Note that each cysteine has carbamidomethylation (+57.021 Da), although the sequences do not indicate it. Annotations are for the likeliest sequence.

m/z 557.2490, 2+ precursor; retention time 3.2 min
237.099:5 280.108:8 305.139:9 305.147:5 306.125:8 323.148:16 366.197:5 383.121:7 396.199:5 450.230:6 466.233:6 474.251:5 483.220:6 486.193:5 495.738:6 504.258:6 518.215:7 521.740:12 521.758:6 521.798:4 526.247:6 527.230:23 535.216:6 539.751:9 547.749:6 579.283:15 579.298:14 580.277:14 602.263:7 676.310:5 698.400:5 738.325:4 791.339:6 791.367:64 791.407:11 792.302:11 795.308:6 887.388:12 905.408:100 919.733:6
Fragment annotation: 579.283 = y5, 791.339 = y7, 905.408 = y8, 521.740 = y9²⁺, 323.148 = b3, 535.216 = b5, 887.388 = y8-H2O, 305.139 = b3-H2O, 306.125 = b3-NH3
Call: AHNPDSDTTR - medium

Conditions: The sample was obtained from Arabidopsis thaliana. Sample conditions: material: seedlings; time: 10 days; extract: anti-GFP immunoprecipitation. Proteins were proteolysed with trypsin. Measured on timsTOF Pro (CID).